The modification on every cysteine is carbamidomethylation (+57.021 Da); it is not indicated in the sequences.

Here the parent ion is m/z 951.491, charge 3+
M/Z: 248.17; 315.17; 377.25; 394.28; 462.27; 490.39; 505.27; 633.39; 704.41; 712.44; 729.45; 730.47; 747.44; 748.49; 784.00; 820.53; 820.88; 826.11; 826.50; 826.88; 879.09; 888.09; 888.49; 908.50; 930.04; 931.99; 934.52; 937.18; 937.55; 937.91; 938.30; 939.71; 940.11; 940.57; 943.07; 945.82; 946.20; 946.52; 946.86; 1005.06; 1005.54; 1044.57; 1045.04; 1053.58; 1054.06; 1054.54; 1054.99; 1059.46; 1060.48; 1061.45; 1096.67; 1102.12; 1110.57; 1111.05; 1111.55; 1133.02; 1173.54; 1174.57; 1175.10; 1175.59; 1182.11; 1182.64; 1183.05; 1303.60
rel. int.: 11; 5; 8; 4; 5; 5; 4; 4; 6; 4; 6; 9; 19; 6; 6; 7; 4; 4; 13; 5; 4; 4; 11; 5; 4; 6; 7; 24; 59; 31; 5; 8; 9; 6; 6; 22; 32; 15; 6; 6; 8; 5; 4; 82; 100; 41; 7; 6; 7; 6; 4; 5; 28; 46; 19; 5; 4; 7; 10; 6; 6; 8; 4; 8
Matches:
1) (carb)-FADQKNPPNQSSNERPPSLLVIETK (confidence 30%)
Neutral mass: 2851.451 Da
Annotation:
- y2, 248.17
- y4, 490.39
- y10, 1096.67
- y18 2+, 1005.54
- y19 2+, 1054.06
- y20 2+, 1111.05
- y21 2+, 1175.10
- y24 3+, 888.49
- b4, 505.27
- b5, 633.39
- b6, 747.44
- b15 2+, 879.09
- b21 2+, 1182.11
- b6-H2O, 729.45
- b6-NH3, 730.47
- y3 or b3, 377.25
- prec-H2O 3+, 945.82

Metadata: Organism of origin: Homo sapiens. Cleavage enzyme: trypsin. Instrument used: Orbitrap Fusion Lumos. Fragmentation used: HCD. Fragment tolerance: 0.5 m/z.